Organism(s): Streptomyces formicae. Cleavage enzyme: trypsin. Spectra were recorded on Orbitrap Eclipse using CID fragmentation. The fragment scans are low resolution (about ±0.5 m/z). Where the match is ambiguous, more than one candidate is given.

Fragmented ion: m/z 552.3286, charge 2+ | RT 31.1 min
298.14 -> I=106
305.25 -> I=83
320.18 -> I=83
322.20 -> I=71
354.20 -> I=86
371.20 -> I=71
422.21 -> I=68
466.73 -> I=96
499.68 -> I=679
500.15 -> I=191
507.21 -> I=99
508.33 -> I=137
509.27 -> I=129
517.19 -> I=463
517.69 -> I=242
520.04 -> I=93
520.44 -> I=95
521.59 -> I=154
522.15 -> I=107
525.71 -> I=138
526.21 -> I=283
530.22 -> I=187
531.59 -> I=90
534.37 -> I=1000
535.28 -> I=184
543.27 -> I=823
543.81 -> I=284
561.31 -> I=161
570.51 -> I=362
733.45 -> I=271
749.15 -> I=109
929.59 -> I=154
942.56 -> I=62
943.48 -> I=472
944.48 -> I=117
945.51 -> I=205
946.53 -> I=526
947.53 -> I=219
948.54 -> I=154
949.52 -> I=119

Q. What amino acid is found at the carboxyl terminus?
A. Arginine, i.e. R.

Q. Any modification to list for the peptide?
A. Yes, the peptide has a TMTpro tag on the N-terminus.

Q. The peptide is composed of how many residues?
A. The peptide has 7 residues.

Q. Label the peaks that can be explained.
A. 354.20: y3-NH3, 371.20: y3, 499.68: y4, 543.27: precursor-H2O++, 733.45: b4, 929.59: b6

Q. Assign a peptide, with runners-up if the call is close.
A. (+304.21)-TAQQPVR [strong, 85%]

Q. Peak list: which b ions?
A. b4 and b6.

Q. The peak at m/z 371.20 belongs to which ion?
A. The ion y3 gives the peak at m/z 371.20; it corresponds to the last 3 residues (PVR), charge 1+.